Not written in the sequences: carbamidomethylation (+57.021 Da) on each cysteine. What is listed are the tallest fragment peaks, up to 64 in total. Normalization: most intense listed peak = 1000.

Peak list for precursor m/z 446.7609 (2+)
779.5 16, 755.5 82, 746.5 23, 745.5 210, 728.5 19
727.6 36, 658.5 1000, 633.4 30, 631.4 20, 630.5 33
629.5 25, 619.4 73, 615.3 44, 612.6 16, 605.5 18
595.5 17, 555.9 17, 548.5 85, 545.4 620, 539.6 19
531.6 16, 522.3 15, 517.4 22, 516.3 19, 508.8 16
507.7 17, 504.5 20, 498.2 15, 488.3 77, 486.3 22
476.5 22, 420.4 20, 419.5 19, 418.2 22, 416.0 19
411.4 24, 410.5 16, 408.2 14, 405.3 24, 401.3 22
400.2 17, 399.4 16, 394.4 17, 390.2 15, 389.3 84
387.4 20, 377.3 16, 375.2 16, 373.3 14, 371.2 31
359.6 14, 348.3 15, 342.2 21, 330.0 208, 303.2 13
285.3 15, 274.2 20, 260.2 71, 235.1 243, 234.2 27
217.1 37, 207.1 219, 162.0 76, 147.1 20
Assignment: FSLGVEIK
Reliability: almost certain, 99%
Chemical formula: C42H69N9O12
Theoretical neutral mass: 891.5066 Da
Error: +0.8 ppm
Intensity explained: 74%
Bond coverage: 7 of 7
Organism: Rattus norvegicus
Neutral mass: 891.507 Da
Order taken from the database: none
Marked peaks:
658.5  y6
545.4  y5
235.1  b2
207.1  a2
745.5  y7
330.0  y6^2 or b3-H2O
389.3  y3
488.3  y4
260.2  y2
615.3  b6-H2O
217.1  b2-H2O
727.6  y7-H2O
371.2  y3-H2O
633.4  b6
405.3  b4
746.5  b7
486.3  b5-H2O
147.1  y1
390.2  y3+i

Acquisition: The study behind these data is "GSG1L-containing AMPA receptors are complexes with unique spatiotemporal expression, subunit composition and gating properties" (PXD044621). The biological source of the sample is Rattus norvegicus. Sample conditions: material: brain membranes; extract: affinity purified protein complexes, in-gel tryptic digest. Proteins were proteolysed with trypsin. Measurements were performed with LTQ Orbitrap Elite as the instrument. Fragments were measured at unit resolution, so match them within 0.5 m/z.